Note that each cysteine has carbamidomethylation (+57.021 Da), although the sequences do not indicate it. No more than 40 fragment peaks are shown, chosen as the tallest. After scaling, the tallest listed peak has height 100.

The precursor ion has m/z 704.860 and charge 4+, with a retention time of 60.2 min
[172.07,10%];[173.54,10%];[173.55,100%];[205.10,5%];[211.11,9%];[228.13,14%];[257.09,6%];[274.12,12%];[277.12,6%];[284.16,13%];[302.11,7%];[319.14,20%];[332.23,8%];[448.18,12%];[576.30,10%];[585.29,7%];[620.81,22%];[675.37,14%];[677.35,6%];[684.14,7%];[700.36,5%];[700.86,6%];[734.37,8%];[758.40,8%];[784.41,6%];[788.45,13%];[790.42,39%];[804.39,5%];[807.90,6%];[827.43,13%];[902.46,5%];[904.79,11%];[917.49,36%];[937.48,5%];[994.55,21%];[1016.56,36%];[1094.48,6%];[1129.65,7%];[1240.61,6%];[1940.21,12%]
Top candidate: NGFEPASLKEEVGEEAIVELVEN(deam)GKK - 0.90
Mods: deamidation on N23; Chemical formula: C123H198N30O45; Bonds covered: 11 of 25; Source protein: Myosin-9 (Myh9, Q8VDD5); Organism: Mus musculus; Order taken from the database: N1-G2, P5-V12, G13-A16, E22-N23, G24-K26
Ion assignments:
790.42 y22 3+
917.49 y8
1016.56 y9
319.14 b3
675.37 y6
788.45 y7
448.18 b4
576.30 y5
172.07 b2
758.40 y14 2+
332.23 y3
302.11 b3-NH3
1129.65 y10
277.12 int. FE
205.10 int. GF
700.36 precursor-H2O 4+

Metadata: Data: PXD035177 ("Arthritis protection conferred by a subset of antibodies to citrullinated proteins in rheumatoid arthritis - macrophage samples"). Species: Mus musculus. Recorded for this sample: material: macrophage protein extract; treatment: LPS stimulation overnight; dose: 500 ng/ml LPS; extract: immunoprecipitation with biotinylated monoclonal antibody. Cleaved with trypsin. The fragmentation method was HCD, and the measurements were made on Orbitrap Fusion Lumos.